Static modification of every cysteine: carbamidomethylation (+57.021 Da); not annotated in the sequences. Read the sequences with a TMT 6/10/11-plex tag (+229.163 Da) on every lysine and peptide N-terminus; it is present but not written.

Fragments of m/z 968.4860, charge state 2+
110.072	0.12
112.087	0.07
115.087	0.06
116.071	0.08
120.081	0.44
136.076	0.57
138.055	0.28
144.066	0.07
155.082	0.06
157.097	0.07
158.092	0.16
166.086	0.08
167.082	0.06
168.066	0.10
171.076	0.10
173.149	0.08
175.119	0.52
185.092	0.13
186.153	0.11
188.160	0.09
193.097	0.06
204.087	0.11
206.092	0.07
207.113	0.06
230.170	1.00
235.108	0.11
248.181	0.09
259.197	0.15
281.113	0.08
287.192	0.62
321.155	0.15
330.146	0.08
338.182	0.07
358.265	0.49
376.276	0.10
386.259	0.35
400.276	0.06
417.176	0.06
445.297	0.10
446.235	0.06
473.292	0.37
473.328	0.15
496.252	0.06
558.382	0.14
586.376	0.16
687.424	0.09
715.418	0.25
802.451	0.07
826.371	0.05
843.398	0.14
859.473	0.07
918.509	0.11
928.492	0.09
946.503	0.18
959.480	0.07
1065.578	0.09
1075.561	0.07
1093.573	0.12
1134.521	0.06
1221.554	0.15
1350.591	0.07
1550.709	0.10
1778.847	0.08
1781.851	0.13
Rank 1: GVSLESGSFPSYSAYR
Certainty: very strong
PTMs: only the fixed ones
Elemental formula: C84[13C]4H131N20[15N]O28
Mass error: -0.1 ppm
Intensity explained: 76%
Cleavages seen: 12 of 15
Protein match: Collagen alpha-1(XII) chain (COL12A1, Q99715)
Position in protein: 2539-2554
Organism: Homo sapiens
Cleavage: one end was not made by the enzyme
Assigned peaks: y1+ = 175.119, y2+ = 338.182, y4+ = 496.252, y7+ = 843.398, y10+ = 1134.521, y11+ = 1221.554, y12+ = 1350.591, y14+ = 1550.709, b1+ = 287.192, b2+ = 386.259, b3+ = 473.292, b4+ = 586.376, b5+ = 715.418, b6+ = 802.451, b7+ = 859.473, b8+ = 946.503, b9+ = 1093.573, y1-NH3+ = 158.092, y2-NH3+ = 321.155, y7-NH3+ = 826.371, b8-H2O+ = 928.492, b9-H2O+ = 1075.561, a1+ = 259.197, a2+ = 358.265, a3+ = 445.297, a4+ = 558.382, a5+ = 687.424, a8+ = 918.509, a9+ = 1065.578, parent-H2O++ = 959.480, int(PS-CO) = 157.097, int(PS-H2O) = 167.082, int(PS) = 185.092, int(SF-CO) = 207.113, int(SF) = 235.108, imm(R-NH3) = 112.087, imm(F) = 120.081, imm(Y) = 136.076, tag ion = 230.170

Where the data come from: Source organism: Homo sapiens. The sample: run type: fraction series; material: corneal stroma tissue (surgical lenticule); clinical group: myopia; tmt channels: low myopia (3 pools) and high myopia (3 pools); fraction: fraction 8. Protease: trypsin. The mass spectrometer used was Q Exactive, with HCD as the fragmentation method.